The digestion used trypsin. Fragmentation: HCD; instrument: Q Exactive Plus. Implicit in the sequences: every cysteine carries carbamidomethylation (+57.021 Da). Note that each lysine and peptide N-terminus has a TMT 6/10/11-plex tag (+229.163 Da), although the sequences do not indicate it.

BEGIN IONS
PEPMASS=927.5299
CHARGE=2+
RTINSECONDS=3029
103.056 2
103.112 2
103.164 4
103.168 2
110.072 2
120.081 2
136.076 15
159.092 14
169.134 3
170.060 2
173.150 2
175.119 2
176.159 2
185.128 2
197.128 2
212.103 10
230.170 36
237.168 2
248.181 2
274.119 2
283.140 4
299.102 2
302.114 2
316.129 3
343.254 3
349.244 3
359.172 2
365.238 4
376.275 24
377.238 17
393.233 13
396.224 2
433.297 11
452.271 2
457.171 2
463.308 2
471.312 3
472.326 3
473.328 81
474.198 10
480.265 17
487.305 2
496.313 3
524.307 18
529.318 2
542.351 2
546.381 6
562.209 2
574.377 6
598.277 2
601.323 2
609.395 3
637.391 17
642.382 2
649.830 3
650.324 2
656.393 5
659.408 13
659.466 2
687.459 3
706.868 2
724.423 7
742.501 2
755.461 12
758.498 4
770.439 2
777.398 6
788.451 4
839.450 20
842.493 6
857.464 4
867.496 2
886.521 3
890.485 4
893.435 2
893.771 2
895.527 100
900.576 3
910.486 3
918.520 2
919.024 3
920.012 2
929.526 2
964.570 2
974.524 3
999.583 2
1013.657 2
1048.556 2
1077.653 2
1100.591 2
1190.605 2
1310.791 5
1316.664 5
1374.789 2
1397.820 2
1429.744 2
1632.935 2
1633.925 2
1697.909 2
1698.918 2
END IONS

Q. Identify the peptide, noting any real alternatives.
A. YSPAEISAM[Oxidation]ILGK (almost certain)

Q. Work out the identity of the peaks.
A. 895.527 (precursor-CH4SO++) | 230.170 (tag ion) | 376.275 (y1) | 480.265 (b2) | 136.076 (immonium Y) | 393.233 (b1) | 433.297 (y2) | 777.398 (b5) | 546.381 (y3) | 1310.791 (y11-CH4SO) | 890.485 (b6) | 365.238 (a1) | 900.576 (y7-CH4SO) | 919.024 (precursor-H2O++ 13C) | 452.271 (a2) | 964.570 (y7) | 1374.789 (y11) | 659.466 (y4) | 742.501 (y5-CH4SO) | 1397.820 (y12-CH4SO) | 1013.657 (y8-CH4SO) | 1048.556 (b8) | 918.520 (precursor-H2O++) | 1077.653 (y8)
Looks chimeric with: LQANVSSGNTDLYTDWEWPK [z=3] - 471.312 (b2) | 473.328 (y2) | 542.351 (b3) | 656.393 (b4) | 659.408 (y3) | 755.461 (b5) | 788.451 (y4) | 842.493 (b6) | 929.526 (b7) | 974.524 (y5) | 1100.591 (b9) | 1190.605 (y7) | 1316.664 (b11) | 1429.744 (b12)